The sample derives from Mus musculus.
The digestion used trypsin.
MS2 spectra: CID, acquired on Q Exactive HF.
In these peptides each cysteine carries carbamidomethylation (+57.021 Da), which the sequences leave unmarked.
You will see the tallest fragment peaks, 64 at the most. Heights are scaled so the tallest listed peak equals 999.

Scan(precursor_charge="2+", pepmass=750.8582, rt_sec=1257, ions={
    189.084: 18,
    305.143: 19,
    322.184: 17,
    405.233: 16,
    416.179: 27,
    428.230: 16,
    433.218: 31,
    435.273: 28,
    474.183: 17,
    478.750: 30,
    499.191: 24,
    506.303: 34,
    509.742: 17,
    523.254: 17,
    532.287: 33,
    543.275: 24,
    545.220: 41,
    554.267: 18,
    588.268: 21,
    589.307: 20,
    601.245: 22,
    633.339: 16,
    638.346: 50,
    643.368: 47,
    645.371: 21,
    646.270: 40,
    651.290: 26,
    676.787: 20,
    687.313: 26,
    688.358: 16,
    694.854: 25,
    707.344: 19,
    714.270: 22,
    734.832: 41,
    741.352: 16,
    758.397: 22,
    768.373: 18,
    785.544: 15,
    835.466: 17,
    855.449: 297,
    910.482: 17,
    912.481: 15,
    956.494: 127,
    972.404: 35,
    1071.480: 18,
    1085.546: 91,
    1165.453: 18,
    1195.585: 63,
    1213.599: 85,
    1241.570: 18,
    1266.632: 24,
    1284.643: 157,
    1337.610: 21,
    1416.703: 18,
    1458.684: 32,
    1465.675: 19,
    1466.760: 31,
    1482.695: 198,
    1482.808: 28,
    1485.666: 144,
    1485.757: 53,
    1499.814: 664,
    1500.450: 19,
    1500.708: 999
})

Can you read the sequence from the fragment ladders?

Precursor m/z = 750.8582, charge = 2+, neutral mass = 1499.702 Da.

y-ion series, C-terminus onward, starting at 19.018 (water plus a proton):
y2 322.184: +303.166 = a mass that would fit F + R
y3 435.273: +113.089 = L/I
y4 506.303: +71.030 = A
y5 643.368: +137.065 = H
y6 758.397: +115.029 = D
y7 855.449: +97.052 = P
y8 956.494: +101.045 = T
y9 1085.546: +129.052 = E
y10 1213.599: +128.053 = Q
y11 1284.643: +71.044 = A
From the last y ion to the whole peptide (MH+): 216.07 = a mass that would fit D + T, or E + S

Stepping through the b ions from the N-terminus, beginning from a proton (1.007):
b? 416.179: +415.172 = a gap, left open
b? 545.220: +129.041 = E
b? 646.270: +101.050 = T

That gives {216.07}AQETPDHAL{303.166}; these steps do not settle the rest. L stands for leucine or isoleucine, which have the same mass.

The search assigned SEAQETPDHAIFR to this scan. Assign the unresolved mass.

SE weighs 216.075, for the gap of 216.07.
FR weighs 303.170, for the gap of 303.166.
The whole peptide comes to 1499.700 Da, against 1499.702 measured.

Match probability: 0.99
Peak annotations: 1500.708 -> prec; 855.449 -> y7; 1284.643 -> y11; 956.494 -> y8; 1085.546 -> y9; 1213.599 -> y10; 1195.585 -> y10-H2O; 643.368 -> y5; 545.220 -> b5; 646.270 -> b6; 506.303 -> y4; 478.750 -> y8^2; 435.273 -> y3; 416.179 -> b4; 543.275 -> y9^2; 1266.632 -> y11-H2O; 758.397 -> y6; 707.344 -> y12^2; 189.084 -> a2; 322.184 -> y2; 428.230 -> y7^2